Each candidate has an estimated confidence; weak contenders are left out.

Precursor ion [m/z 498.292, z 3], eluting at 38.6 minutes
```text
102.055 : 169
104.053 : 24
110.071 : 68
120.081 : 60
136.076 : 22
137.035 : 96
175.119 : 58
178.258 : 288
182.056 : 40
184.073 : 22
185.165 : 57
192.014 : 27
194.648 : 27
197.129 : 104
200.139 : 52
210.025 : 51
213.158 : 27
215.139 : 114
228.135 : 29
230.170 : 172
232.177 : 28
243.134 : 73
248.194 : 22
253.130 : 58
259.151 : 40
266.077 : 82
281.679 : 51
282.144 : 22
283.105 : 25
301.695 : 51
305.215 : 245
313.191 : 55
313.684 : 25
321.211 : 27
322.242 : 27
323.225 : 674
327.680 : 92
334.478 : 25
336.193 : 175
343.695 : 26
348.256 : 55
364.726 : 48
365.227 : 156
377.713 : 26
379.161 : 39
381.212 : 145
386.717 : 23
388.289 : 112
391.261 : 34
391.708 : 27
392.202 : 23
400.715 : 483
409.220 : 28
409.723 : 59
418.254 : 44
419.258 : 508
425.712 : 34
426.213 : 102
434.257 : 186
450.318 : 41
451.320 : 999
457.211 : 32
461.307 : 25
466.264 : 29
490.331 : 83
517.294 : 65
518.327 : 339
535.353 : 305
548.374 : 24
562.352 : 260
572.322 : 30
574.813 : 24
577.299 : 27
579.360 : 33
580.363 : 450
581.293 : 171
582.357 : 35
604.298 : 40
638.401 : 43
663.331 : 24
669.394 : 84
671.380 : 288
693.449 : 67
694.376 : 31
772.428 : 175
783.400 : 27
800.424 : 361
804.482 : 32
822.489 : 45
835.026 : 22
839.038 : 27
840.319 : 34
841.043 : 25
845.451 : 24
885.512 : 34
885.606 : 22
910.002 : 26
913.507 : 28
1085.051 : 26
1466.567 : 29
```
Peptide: [+304.2071]-NVH[+15.9949]ELEK[+304.2071]
How sure: 90%
Mods: a TMTpro tag on the N-terminus, oxidation on H3 and a TMTpro tag on K7; Molecular formula: C53[13C]14H111N13[15N]4O20; Calculated mass: 1491.8542 Da; Intensity explained: 54%
Peak assignments:
immonium E: 102.055
immonium H: 110.071
internal EL-CO: 215.139
internal EL: 243.134
internal VH[+15.9949]: 253.130
y2-H2O++: 281.679
internal H[+15.9949]E: 283.105
intact tag: 305.215
b3-NH3++: 327.680
b3++: 336.193
a1+: 391.261
b4-H2O++: 391.708
b4-NH3++: 392.202
b4++: 400.715
b1+: 419.258
y1+: 451.320
a2+: 490.331
b2+: 518.327
y2-H2O+: 562.352
y2+: 580.363
b3+: 671.380
y3+: 693.449
a4+: 772.428
b4-NH3+: 783.400
b4+: 800.424
y4-H2O+: 804.482
y4+: 822.489
a5+: 885.512
b5+: 913.507

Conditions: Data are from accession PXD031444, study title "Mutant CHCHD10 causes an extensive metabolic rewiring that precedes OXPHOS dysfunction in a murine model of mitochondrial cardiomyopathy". The biological material was derived from Mus musculus. Sample details: material: heart. Protein digestion was performed with trypsin. Instrument and fragmentation method: Orbitrap Fusion Lumos, HCD.